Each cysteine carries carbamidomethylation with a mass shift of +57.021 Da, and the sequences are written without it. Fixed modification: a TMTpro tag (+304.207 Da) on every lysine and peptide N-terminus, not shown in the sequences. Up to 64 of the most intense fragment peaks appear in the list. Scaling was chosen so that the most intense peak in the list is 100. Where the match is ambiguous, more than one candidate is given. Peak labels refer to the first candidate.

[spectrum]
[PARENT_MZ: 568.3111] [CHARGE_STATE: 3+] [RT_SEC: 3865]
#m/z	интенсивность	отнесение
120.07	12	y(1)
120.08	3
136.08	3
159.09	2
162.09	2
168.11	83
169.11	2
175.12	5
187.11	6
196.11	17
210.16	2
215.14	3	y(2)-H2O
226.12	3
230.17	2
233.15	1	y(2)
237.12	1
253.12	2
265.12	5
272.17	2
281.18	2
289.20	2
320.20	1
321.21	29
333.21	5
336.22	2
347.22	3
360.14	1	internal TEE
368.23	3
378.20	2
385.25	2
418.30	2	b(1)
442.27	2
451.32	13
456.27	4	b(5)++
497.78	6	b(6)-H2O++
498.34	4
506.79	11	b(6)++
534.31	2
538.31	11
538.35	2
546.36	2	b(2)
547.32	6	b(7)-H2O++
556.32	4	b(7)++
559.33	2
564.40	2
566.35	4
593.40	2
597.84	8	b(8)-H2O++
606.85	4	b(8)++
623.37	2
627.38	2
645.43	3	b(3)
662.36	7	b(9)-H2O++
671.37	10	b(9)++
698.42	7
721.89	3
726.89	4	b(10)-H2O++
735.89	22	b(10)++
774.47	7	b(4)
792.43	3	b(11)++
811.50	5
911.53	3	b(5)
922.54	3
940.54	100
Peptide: LQVEHTVTEEIT
ID confidence: confident, 99%
Could also be: n/a
Calculated monoisotopic mass: 1701.9110 Da | Share of listed intensity explained: 26% | Bond coverage: 11 of 11

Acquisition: The sample was sourced from Mus musculus. Experimental condition: extract: streptavidin-enriched biotinylated proteins; fraction: fraction 2. The digesting enzyme was trypsin. Note that fragmentation was by HCD.